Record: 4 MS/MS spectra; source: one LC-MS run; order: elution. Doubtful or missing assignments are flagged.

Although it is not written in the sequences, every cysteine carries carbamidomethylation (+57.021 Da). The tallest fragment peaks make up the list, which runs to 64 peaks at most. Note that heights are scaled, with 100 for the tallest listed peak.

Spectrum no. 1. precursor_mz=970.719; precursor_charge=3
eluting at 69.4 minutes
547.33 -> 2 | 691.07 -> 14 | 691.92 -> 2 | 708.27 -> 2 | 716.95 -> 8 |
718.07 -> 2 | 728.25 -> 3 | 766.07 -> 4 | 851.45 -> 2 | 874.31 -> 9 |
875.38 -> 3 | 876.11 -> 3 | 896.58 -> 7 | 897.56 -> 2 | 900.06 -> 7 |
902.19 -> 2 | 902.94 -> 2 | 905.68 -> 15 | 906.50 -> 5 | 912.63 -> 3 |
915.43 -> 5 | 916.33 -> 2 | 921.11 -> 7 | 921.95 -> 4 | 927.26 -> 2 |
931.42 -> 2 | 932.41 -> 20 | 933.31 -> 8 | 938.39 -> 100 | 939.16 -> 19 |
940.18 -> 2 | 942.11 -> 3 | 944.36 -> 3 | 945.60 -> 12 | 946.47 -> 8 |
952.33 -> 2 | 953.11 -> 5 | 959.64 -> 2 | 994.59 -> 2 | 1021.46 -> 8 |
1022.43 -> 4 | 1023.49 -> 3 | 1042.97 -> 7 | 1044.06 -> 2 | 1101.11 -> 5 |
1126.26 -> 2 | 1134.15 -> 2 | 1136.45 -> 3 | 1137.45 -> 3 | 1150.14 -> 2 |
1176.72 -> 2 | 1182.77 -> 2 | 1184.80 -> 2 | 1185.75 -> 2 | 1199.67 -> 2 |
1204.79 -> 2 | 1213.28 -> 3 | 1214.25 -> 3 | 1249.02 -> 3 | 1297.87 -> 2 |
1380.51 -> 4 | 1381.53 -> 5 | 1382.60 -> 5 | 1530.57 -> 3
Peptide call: MGQAGS(ph)TIS(ph)NSHAQPFDFPDDSQNAK
Assignment confidence: 0.60
Lower-ranked matches: MGQAGS(ph)TISNS(ph)HAQPFDFPDDSQNAK [0.30]
The peaks do not settle the modification site.
Organism: Mus musculus
Peak assignments (first sequence):
547.33 -> 2 (y5) | 691.07 -> 14 (y12++) | 691.92 -> 2 (unknown) | 708.27 -> 2 (unknown) | 716.95 -> 8 (b14-H3PO4++) |
718.07 -> 2 (unknown) | 728.25 -> 3 (b8-H3PO4) | 766.07 -> 4 (unknown) | 851.45 -> 2 (unknown) | 874.31 -> 9 (y8) |
875.38 -> 3 (y8 isotope) | 876.11 -> 3 (unknown) | 896.58 -> 7 (b17-H3PO4++) | 897.56 -> 2 (unknown) | 900.06 -> 7 (unknown) |
902.19 -> 2 (unknown) | 902.94 -> 2 (unknown) | 905.68 -> 15 (unknown) | 906.50 -> 5 (unknown) | 912.63 -> 3 (unknown) |
915.43 -> 5 (unknown) | 916.33 -> 2 (unknown) | 921.11 -> 7 (unknown) | 921.95 -> 4 (unknown) | 927.26 -> 2 (unknown) |
931.42 -> 2 (unknown) | 932.41 -> 20 (unknown) | 933.31 -> 8 (unknown) | 938.39 -> 100 (prec-H3PO4+++) | 939.16 -> 19 (unknown) |
940.18 -> 2 (unknown) | 942.11 -> 3 (unknown) | 944.36 -> 3 (unknown) | 945.60 -> 12 (b17++) | 946.47 -> 8 (unknown) |
952.33 -> 2 (unknown) | 953.11 -> 5 (unknown) | 959.64 -> 2 (y17++) | 994.59 -> 2 (unknown) | 1021.46 -> 8 (y9) |
1022.43 -> 4 (y9 isotope) | 1023.49 -> 3 (unknown) | 1042.97 -> 7 (y18++) | 1044.06 -> 2 (unknown) | 1101.11 -> 5 (y20-H3PO4++) |
1126.26 -> 2 (unknown) | 1134.15 -> 2 (unknown) | 1136.45 -> 3 (y10) | 1137.45 -> 3 (y10 isotope) | 1150.14 -> 2 (unknown) |
1176.72 -> 2 (unknown) | 1182.77 -> 2 (unknown) | 1184.80 -> 2 (unknown) | 1185.75 -> 2 (unknown) | 1199.67 -> 2 (unknown) |
1204.79 -> 2 (unknown) | 1213.28 -> 3 (unknown) | 1214.25 -> 3 (unknown) | 1249.02 -> 3 (unknown) | 1297.87 -> 2 (unknown) |
1380.51 -> 4 (y12) | 1381.53 -> 5 (unknown) | 1382.60 -> 5 (unknown) | 1530.57 -> 3 (b14)

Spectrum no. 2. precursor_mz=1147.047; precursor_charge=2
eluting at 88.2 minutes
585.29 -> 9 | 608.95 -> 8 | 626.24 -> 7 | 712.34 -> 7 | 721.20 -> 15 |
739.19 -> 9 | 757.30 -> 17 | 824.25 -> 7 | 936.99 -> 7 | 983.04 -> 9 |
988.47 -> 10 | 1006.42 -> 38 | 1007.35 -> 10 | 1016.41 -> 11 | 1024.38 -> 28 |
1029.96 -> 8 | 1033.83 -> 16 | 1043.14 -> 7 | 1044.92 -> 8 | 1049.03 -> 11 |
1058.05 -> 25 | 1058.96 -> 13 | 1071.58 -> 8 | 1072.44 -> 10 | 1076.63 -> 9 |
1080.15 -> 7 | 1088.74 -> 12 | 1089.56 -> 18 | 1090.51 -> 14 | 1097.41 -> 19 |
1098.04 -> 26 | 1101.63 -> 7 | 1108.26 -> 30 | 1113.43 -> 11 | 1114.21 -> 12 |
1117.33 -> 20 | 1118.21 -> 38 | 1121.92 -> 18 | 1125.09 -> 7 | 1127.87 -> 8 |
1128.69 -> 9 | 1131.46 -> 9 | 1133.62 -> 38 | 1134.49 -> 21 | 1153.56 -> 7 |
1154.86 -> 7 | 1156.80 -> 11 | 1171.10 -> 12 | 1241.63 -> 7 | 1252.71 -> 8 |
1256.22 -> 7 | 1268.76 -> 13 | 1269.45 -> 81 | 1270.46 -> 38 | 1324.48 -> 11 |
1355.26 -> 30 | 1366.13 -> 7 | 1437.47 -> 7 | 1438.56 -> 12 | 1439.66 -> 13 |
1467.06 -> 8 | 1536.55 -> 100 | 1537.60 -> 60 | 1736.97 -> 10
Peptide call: EAGALDSLPGIPLATS(ph)SEDLEK
Assignment confidence: 0.40
Lower-ranked matches: EAGALDSLPGIPLAT(ph)SSEDLEK [0.30]; EAGALDSLPGIPLATSS(ph)EDLEK [0.20]
The peaks do not settle the modification site.
Organism: Mus musculus
Peak assignments (first sequence):
585.29 -> 9 (unknown) | 608.95 -> 8 (unknown) | 626.24 -> 7 (b7-H2O) | 712.34 -> 7 (unknown) | 721.20 -> 15 (unknown) |
739.19 -> 9 (b8-H2O) | 757.30 -> 17 (b8) | 824.25 -> 7 (unknown) | 936.99 -> 7 (unknown) | 983.04 -> 9 (y18++) |
988.47 -> 10 (y8) | 1006.42 -> 38 (b11-H2O) | 1007.35 -> 10 (b11-H2O isotope) | 1016.41 -> 11 (unknown) | 1024.38 -> 28 (b11) |
1029.96 -> 8 (unknown) | 1033.83 -> 16 (unknown) | 1043.14 -> 7 (unknown) | 1044.92 -> 8 (unknown) | 1049.03 -> 11 (unknown) |
1058.05 -> 25 (unknown) | 1058.96 -> 13 (unknown) | 1071.58 -> 8 (unknown) | 1072.44 -> 10 (unknown) | 1076.63 -> 9 (unknown) |
1080.15 -> 7 (unknown) | 1088.74 -> 12 (unknown) | 1089.56 -> 18 (unknown) | 1090.51 -> 14 (unknown) | 1097.41 -> 19 (unknown) |
1098.04 -> 26 (prec-H3PO4++) | 1101.63 -> 7 (unknown) | 1108.26 -> 30 (unknown) | 1113.43 -> 11 (unknown) | 1114.21 -> 12 (unknown) |
1117.33 -> 20 (unknown) | 1118.21 -> 38 (unknown) | 1121.92 -> 18 (unknown) | 1125.09 -> 7 (unknown) | 1127.87 -> 8 (unknown) |
1128.69 -> 9 (unknown) | 1131.46 -> 9 (unknown) | 1133.62 -> 38 (unknown) | 1134.49 -> 21 (unknown) | 1153.56 -> 7 (unknown) |
1154.86 -> 7 (unknown) | 1156.80 -> 11 (unknown) | 1171.10 -> 12 (unknown) | 1241.63 -> 7 (unknown) | 1252.71 -> 8 (unknown) |
1256.22 -> 7 (unknown) | 1268.76 -> 13 (unknown) | 1269.45 -> 81 (y11) | 1270.46 -> 38 (y11 isotope) | 1324.48 -> 11 (unknown) |
1355.26 -> 30 (unknown) | 1366.13 -> 7 (unknown) | 1437.47 -> 7 (unknown) | 1438.56 -> 12 (y14-H3PO4) | 1439.66 -> 13 (y13) |
1467.06 -> 8 (unknown) | 1536.55 -> 100 (y14) | 1537.60 -> 60 (y14 isotope) | 1736.97 -> 10 (y16)

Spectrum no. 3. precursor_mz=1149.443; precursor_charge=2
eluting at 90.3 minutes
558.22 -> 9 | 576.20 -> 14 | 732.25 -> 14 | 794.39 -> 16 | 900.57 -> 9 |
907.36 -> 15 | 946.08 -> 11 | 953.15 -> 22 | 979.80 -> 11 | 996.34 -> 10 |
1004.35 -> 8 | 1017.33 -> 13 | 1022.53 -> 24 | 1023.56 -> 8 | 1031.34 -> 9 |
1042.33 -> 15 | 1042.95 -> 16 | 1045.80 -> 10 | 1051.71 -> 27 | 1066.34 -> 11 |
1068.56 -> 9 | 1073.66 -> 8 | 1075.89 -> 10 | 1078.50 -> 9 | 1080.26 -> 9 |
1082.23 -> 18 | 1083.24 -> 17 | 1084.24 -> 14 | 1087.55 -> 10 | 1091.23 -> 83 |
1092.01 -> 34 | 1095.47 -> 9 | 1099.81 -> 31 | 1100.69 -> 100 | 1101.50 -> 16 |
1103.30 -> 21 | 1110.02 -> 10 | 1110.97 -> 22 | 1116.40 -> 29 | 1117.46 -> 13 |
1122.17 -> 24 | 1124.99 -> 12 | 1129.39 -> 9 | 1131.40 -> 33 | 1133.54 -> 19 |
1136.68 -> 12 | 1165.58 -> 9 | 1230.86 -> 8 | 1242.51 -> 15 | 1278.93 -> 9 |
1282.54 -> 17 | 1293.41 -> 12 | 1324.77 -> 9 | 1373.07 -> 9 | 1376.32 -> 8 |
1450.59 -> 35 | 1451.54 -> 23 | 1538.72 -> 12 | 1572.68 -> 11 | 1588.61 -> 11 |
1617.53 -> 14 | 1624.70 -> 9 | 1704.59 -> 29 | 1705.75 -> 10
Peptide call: S(ph)PESLSS(ph)PAMEDLAM(ox)EWGGK
Assignment confidence: 0.65
Lower-ranked matches: S(ph)PES(ph)LSSPAMEDLAM(ox)EWGGK [0.20]; S(ph)PESLS(ph)SPAMEDLAM(ox)EWGGK [0.10]
The peaks do not settle the modification site.
Organism: Mus musculus
Peak assignments (first sequence):
558.22 -> 9 (y5-H2O) | 576.20 -> 14 (y5 or b5-H2O) | 732.25 -> 14 (unknown) | 794.39 -> 16 (y7) | 900.57 -> 9 (unknown) |
907.36 -> 15 (y8) | 946.08 -> 11 (unknown) | 953.15 -> 22 (y17++) | 979.80 -> 11 (unknown) | 996.34 -> 10 (unknown) |
1004.35 -> 8 (y9-H2O) | 1017.33 -> 13 (unknown) | 1022.53 -> 24 (y9) | 1023.56 -> 8 (y9 isotope) | 1031.34 -> 9 (unknown) |
1042.33 -> 15 (unknown) | 1042.95 -> 16 (unknown) | 1045.80 -> 10 (unknown) | 1051.71 -> 27 (unknown) | 1066.34 -> 11 (unknown) |
1068.56 -> 9 (unknown) | 1073.66 -> 8 (unknown) | 1075.89 -> 10 (unknown) | 1078.50 -> 9 (unknown) | 1080.26 -> 9 (unknown) |
1082.23 -> 18 (unknown) | 1083.24 -> 17 (unknown) | 1084.24 -> 14 (unknown) | 1087.55 -> 10 (unknown) | 1091.23 -> 83 (unknown) |
1092.01 -> 34 (unknown) | 1095.47 -> 9 (unknown) | 1099.81 -> 31 (unknown) | 1100.69 -> 100 (prec-H3PO4++) | 1101.50 -> 16 (unknown) |
1103.30 -> 21 (unknown) | 1110.02 -> 10 (unknown) | 1110.97 -> 22 (unknown) | 1116.40 -> 29 (unknown) | 1117.46 -> 13 (unknown) |
1122.17 -> 24 (unknown) | 1124.99 -> 12 (unknown) | 1129.39 -> 9 (b10-H2O) | 1131.40 -> 33 (unknown) | 1133.54 -> 19 (y10-H2O) |
1136.68 -> 12 (unknown) | 1165.58 -> 9 (unknown) | 1230.86 -> 8 (unknown) | 1242.51 -> 15 (unknown) | 1278.93 -> 9 (unknown) |
1282.54 -> 17 (y11) | 1293.41 -> 12 (b12-H3PO4) | 1324.77 -> 9 (unknown) | 1373.07 -> 9 (unknown) | 1376.32 -> 8 (unknown) |
1450.59 -> 35 (y13) | 1451.54 -> 23 (y13 isotope) | 1538.72 -> 12 (unknown) | 1572.68 -> 11 (unknown) | 1588.61 -> 11 (unknown) |
1617.53 -> 14 (y14) | 1624.70 -> 9 (b15-H3PO4) | 1704.59 -> 29 (y15 or b15-H2O) | 1705.75 -> 10 (unknown)

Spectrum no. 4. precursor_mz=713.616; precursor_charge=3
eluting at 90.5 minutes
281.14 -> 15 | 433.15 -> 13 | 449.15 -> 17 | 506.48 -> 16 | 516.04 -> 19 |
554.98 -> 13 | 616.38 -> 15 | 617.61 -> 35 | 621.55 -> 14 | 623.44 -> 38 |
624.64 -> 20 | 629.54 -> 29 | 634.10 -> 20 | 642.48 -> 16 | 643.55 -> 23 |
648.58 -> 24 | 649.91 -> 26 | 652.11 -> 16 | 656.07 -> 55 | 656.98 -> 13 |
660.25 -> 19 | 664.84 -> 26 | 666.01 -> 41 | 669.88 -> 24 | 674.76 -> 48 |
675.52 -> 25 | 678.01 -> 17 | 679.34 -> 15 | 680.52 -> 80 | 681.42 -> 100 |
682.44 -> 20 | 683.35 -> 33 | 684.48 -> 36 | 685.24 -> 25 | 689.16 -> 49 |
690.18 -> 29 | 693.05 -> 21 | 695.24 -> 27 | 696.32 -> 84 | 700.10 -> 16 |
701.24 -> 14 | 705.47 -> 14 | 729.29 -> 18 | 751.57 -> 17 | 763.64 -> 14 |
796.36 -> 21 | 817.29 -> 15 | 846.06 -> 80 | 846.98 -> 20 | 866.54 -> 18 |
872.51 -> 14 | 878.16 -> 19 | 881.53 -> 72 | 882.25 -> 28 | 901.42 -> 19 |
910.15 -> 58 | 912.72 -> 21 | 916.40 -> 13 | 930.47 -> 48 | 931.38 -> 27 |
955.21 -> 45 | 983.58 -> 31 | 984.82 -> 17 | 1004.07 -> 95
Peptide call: (ac)-MFGAGDEDDTDFLS(ph)PSGGAK
Assignment confidence: 0.90
Lower-ranked matches: (ac)-MFGAGDEDDTDFLSPS(ph)GGAK [0.05]
The peaks do not settle the modification site.
PTMs: acetylation on the N-terminus and phosphorylation on S14 | Organism: Mus musculus
Peak assignments (first sequence):
281.14 -> 15 (unknown) | 433.15 -> 13 (unknown) | 449.15 -> 17 (b4) | 506.48 -> 16 (unknown) | 516.04 -> 19 (unknown) |
554.98 -> 13 (unknown) | 616.38 -> 15 (unknown) | 617.61 -> 35 (unknown) | 621.55 -> 14 (unknown) | 623.44 -> 38 (unknown) |
624.64 -> 20 (unknown) | 629.54 -> 29 (unknown) | 634.10 -> 20 (unknown) | 642.48 -> 16 (unknown) | 643.55 -> 23 (unknown) |
648.58 -> 24 (unknown) | 649.91 -> 26 (unknown) | 652.11 -> 16 (unknown) | 656.07 -> 55 (unknown) | 656.98 -> 13 (unknown) |
660.25 -> 19 (unknown) | 664.84 -> 26 (unknown) | 666.01 -> 41 (unknown) | 669.88 -> 24 (unknown) | 674.76 -> 48 (unknown) |
675.52 -> 25 (unknown) | 678.01 -> 17 (unknown) | 679.34 -> 15 (unknown) | 680.52 -> 80 (unknown) | 681.42 -> 100 (prec-H3PO4+++) |
682.44 -> 20 (unknown) | 683.35 -> 33 (y7) | 684.48 -> 36 (unknown) | 685.24 -> 25 (unknown) | 689.16 -> 49 (unknown) |
690.18 -> 29 (unknown) | 693.05 -> 21 (unknown) | 695.24 -> 27 (y13++) | 696.32 -> 84 (unknown) | 700.10 -> 16 (unknown) |
701.24 -> 14 (unknown) | 705.47 -> 14 (unknown) | 729.29 -> 18 (unknown) | 751.57 -> 17 (unknown) | 763.64 -> 14 (b14-H3PO4++) |
796.36 -> 21 (y8) | 817.29 -> 15 (y15++) | 846.06 -> 80 (y16++) | 846.98 -> 20 (unknown) | 866.54 -> 18 (unknown) |
872.51 -> 14 (unknown) | 878.16 -> 19 (unknown) | 881.53 -> 72 (y17++) | 882.25 -> 28 (unknown) | 901.42 -> 19 (unknown) |
910.15 -> 58 (y18++) | 912.72 -> 21 (unknown) | 916.40 -> 13 (unknown) | 930.47 -> 48 (unknown) | 931.38 -> 27 (unknown) |
955.21 -> 45 (unknown) | 983.58 -> 31 (y19++) | 984.82 -> 17 (unknown) | 1004.07 -> 95 (unknown)

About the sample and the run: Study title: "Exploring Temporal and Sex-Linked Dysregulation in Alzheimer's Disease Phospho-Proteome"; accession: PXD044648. Sample species: Mus musculus. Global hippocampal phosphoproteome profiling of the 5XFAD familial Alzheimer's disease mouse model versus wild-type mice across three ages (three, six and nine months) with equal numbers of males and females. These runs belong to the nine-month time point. Protease: trypsin. Acquisition: CID on LTQ Orbitrap Elite. The fragment scans are low resolution (about ±0.5 m/z).